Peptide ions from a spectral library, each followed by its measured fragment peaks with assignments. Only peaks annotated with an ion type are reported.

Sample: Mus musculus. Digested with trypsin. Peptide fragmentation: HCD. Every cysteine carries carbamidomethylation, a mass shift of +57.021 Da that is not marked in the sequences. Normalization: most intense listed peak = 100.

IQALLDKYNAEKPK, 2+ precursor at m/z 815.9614
1. 129.102|39 (y1-H2O)
2. 130.086|6 (y1-NH3)
3. 147.113|14 (y1)
4. 200.104|4 (int. QA)
5. 225.123|10 (b2-NH3)
6. 226.155|19 (y2-H2O)
7. 242.149|61 (b2)
8. 244.165|100 (y2)
9. 313.186|73 (b3)
10. 372.261|14 (y3)
11. 398.276|10 (a4)
12. 413.239|4 (int. ALLD)
13. 426.272|26 (b4)
14. 572.342|5 (y5)
15. 603.332|5 (y10^2)
16. 659.869|6 (y11^2)
17. 660.369|6 (y11^2+i)
18. 686.394|10 (y6)
19. 695.390|29 (y12^2)
20. 750.418|4 (y13-H2O^2)
21. 750.908|12 (y13-NH3^2)
22. 759.427|15 (y13^2)
23. 807.441|10 (parent-NH3^2)
24. 945.530|7 (b8)
25. 977.536|18 (y8)
26. 1059.585|5 (b9)
27. 1075.550|6 (y9-NH3)
28. 1092.567|33 (y9)
29. 1130.610|8 (b10)
30. 1205.652|31 (y10)
31. 1259.670|14 (b11)
32. 1318.742|13 (y11)
33. 1387.757|26 (b12)
34. 1389.769|38 (y12)
ID confidence: very strong

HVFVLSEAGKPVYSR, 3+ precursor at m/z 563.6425
1. 120.081|28 (imm F)
2. 129.066|5 (int. AG)
3. 136.076|34 (imm Y)
4. 158.092|5 (y1-NH3)
5. 169.133|8 (int. PV-CO)
6. 173.128|6 (int. LS-CO)
7. 175.119|32 (y1)
8. 186.124|22 (int. GK)
9. 197.128|9 (int. PV)
10. 199.071|4 (int. SE-H2O)
11. 201.124|8 (int. LS)
12. 209.140|51 (a2)
13. 217.081|4 (int. SE)
14. 219.149|12 (int. VF-CO)
15. 237.134|39 (b2)
16. 247.143|16 (int. VF)
17. 257.161|5 (int. AGK)
18. 311.171|13 (y5^2)
19. 346.212|5 (int. VFV)
20. 366.190|8 (b3-H2O)
21. 384.200|7 (b3)
22. 425.213|7 (y3)
23. 439.245|7 (y8^2)
24. 483.275|16 (b4)
25. 524.273|6 (y4)
26. 547.288|13 (y10^2)
27. 595.303|8 (y11-NH3^2)
28. 596.362|8 (b5)
29. 603.313|6 (y5-H2O)
30. 603.828|9 (y11^2)
31. 621.334|100 (y5)
32. 665.370|7 (b6-H2O)
33. 726.895|21 (y13^2)
34. 794.413|4 (b7-H2O)
35. 806.450|19 (y7)
36. 812.435|9 (b7)
37. 877.484|13 (y8)
38. 883.460|6 (b8)
39. 940.482|5 (b9)
40. 1006.527|6 (y9)
41. 1093.559|13 (y10)
42. 1206.640|6 (y11)
ID confidence: very strong

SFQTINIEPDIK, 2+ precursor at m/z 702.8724
1. 101.071|42 (imm Q)
2. 102.056|24 (imm E)
3. 120.081|66 (imm F)
4. 129.102|57 (y1-H2O)
5. 130.086|23 (y1-NH3)
6. 147.113|51 (y1)
7. 207.113|100 (a2)
8. 235.106|24 (b2)
9. 260.197|52 (y2)
10. 363.165|18 (b3)
11. 446.203|25 (b4-H2O)
12. 464.218|17 (b4)
13. 472.277|99 (y4)
14. 583.310|24 (y5-H2O)
15. 601.321|29 (y5)
16. 714.398|15 (y6)
17. 811.416|54 (y7-NH3)
18. 828.451|50 (y7)
19. 941.533|21 (y8)
20. 1042.579|34 (y9)
ID confidence: very strong